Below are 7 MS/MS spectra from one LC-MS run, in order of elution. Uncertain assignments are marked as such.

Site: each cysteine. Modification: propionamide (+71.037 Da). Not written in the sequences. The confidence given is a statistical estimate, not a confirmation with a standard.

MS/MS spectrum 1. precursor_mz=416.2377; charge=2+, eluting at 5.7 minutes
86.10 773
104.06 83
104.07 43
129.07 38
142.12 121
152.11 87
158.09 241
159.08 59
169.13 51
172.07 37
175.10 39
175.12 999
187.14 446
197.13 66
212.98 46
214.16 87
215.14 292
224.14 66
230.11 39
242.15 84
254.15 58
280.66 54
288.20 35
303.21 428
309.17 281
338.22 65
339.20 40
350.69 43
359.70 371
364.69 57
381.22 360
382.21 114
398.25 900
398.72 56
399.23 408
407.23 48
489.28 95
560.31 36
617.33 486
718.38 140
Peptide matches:
#1 LTGAADKR 95%
Ion assignments: 175.12 y1; 86.10 imm. L/I; 617.33 y6; 187.14 a2; 303.21 y2; 359.70 y7++; 215.14 b2; 309.17 y6++; 158.09 y1-NH3; 718.38 y7; 489.28 y4; 197.13 b2-H2O; 159.08 int TG; 254.15 b3-H2O; 280.66 y5++; 407.23 precursor-H2O++; 350.69 y7-H2O++; 230.11 int TGA; 129.07 int GA; 560.31 y5

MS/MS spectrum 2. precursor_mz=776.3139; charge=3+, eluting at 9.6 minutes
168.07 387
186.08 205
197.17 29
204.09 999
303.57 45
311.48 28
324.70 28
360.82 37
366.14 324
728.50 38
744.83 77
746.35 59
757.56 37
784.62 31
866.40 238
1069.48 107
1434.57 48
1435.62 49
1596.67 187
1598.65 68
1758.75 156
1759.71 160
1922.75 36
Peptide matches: no peptide assigned

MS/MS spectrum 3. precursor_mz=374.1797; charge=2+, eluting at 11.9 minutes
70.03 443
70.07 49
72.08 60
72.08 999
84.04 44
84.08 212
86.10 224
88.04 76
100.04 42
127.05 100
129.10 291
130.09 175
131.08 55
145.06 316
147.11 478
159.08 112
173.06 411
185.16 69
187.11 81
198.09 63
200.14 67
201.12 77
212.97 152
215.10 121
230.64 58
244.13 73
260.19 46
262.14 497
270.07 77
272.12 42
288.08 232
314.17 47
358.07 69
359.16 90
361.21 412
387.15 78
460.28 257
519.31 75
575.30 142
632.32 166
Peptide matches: no reliable match

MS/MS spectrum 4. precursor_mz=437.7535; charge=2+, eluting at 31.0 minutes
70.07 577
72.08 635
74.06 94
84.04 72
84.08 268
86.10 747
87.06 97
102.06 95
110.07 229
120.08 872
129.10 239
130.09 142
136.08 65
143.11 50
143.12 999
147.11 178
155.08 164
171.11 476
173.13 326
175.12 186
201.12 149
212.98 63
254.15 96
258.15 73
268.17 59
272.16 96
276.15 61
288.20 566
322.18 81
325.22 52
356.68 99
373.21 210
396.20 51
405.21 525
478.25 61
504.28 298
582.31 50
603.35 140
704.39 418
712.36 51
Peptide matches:
#1 AVTVTDLR 60%
#2 LGTVTQQK 20%
The evidence is split between these peptides.
Ion assignments (top candidate): 143.12 a2; 86.10 imm. L/I; 72.08 imm. V; 288.20 y2; 171.11 b2; 704.39 y6; 173.13 int VT-CO; 504.28 y4; 175.12 y1; 201.12 int VT; 603.35 y5; 272.16 b3; 254.15 b3-H2O; 74.06 imm. T

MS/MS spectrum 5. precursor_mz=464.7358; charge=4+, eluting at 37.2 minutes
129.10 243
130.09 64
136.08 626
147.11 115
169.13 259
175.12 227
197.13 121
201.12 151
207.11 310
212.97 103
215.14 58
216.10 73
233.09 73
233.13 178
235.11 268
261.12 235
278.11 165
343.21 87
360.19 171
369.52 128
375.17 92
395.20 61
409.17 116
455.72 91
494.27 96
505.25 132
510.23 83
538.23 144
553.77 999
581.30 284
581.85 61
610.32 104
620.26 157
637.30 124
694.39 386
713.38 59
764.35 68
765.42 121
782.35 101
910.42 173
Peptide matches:
#1 NQKELHPVSHNCPGPK 75%
Ion assignments: 553.77 y10++; 581.30 y15+++; 129.10 y1-H2O; 910.42 y8; 505.25 y9++; 369.52 y10+++; 147.11 y1; 455.72 y8++; 343.21 a3; 130.09 y1-NH3

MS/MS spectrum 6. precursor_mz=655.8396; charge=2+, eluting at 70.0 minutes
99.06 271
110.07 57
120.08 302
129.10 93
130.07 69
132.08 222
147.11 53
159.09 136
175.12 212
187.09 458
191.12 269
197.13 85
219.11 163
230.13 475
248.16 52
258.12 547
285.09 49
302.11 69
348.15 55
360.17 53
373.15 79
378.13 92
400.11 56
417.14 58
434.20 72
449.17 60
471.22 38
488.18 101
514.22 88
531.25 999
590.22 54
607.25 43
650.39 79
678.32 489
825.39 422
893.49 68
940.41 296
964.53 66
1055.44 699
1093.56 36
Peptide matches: unknown
Part of the spectrum fits: AWDDFFPGSDR (2+), giving 175.12 y1; 258.12 b2; 373.15 b3; 434.20 y4; 488.18 b4; 531.25 y5; 678.32 y6; 825.39 y7; 940.41 y8; 1055.44 y9

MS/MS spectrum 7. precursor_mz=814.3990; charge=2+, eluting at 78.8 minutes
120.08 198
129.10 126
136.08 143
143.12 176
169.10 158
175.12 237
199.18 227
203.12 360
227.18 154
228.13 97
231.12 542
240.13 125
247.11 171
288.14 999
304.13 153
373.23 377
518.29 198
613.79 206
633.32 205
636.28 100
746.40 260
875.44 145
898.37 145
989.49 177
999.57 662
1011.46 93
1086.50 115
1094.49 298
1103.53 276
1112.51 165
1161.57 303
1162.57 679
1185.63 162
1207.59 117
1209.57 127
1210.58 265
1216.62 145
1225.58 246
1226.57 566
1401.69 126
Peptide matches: unassigned

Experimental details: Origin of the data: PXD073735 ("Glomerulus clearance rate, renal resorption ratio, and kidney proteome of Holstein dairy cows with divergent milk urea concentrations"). The sample material stems from Bos taurus. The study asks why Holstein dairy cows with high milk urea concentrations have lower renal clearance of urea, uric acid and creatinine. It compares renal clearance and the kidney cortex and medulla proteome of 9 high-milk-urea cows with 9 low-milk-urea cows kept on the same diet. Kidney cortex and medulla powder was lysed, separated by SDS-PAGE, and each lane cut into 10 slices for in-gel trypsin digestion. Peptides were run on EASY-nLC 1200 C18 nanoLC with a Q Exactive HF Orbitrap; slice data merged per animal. Proteins were digested with trypsin. Tandem mass spectra were obtained on Q Exactive HF.